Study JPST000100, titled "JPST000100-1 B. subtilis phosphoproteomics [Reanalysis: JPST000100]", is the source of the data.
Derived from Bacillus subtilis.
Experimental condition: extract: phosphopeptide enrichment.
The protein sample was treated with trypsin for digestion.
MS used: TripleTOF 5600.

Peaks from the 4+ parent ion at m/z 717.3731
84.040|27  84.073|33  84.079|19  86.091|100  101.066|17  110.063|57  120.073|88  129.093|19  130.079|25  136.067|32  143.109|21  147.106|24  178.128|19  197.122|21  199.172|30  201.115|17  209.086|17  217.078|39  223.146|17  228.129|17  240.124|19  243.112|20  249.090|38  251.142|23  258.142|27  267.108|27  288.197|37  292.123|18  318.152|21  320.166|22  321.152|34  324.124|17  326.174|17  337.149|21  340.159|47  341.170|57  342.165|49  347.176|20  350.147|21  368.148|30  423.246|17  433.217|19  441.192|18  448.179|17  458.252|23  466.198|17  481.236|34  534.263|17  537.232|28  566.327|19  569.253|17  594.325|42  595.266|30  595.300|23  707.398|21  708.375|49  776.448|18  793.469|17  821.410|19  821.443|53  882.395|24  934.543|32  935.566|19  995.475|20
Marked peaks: [(594.325, "b(5)+"), (707.398, "b(6)+ +L"), (821.443, "b(7)+ +N"), (934.543, "b(8)+ +I"), (258.142, "y(2)-H2O+"), (566.327, "a(5)+"), (84.079, "K-NH3 immonium")]
Putative peptide: ILTEHLNIFVGLTDEAQHAEIM(ox)VEK (possible)